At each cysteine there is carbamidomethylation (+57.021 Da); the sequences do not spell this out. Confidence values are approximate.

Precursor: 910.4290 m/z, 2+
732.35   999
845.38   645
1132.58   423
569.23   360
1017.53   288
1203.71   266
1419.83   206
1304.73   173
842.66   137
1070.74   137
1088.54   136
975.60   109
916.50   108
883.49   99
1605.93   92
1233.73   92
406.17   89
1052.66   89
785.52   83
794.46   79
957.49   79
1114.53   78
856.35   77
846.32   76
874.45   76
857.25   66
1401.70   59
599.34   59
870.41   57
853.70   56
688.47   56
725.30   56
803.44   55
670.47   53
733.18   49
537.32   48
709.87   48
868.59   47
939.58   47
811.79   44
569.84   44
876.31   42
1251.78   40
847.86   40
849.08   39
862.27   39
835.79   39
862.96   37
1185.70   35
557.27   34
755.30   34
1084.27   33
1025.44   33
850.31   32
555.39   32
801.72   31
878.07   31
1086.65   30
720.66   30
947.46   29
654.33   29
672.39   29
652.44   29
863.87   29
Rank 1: ITSVDTADTAIYYCAR (secure)
Monoisotopic mass: 1818.8458 Da; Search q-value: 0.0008; Organism: Rattus norvegicus; Observed mass: 1818.843 Da
Ions assigned:
| m/z | ion |
|---|---|
| 406.17 | y3 |
| 569.23 | y4 |
| 599.34 | b6-18 |
| 670.47 | b7-18 |
| 688.47 | b7 |
| 732.35 | y5 |
| 733.18 | y5 13C |
| 785.52 | b8-18 |
| 803.44 | b8 |
| 845.38 | y6 |
| 846.32 | y6 13C |
| 916.50 | y7 |
| 957.49 | b10-18 |
| 975.60 | b10 |
| 1017.53 | y8 |
| 1070.74 | b11-18 |
| 1088.54 | b11 |
| 1114.53 | y9-18 |
| 1132.58 | y9 |
| 1185.70 | y10-18 |
| 1203.71 | y10 |
| 1233.73 | b12-18 |
| 1251.78 | b12 |
| 1304.73 | y11 |
| 1401.70 | y12-18 |
| 1419.83 | y12 |
| 1605.93 | y14 |

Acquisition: The study's record names Mus musculus and Rattus norvegicus. Experimental condition: material: brain membrane fraction; treatment: affinity purification with anti-NLGN3; method: Orbitrap Elite, CID top10. Digestion was done with trypsin. Fragmentation: CID. Expect fragment mass errors of up to 0.5 m/z.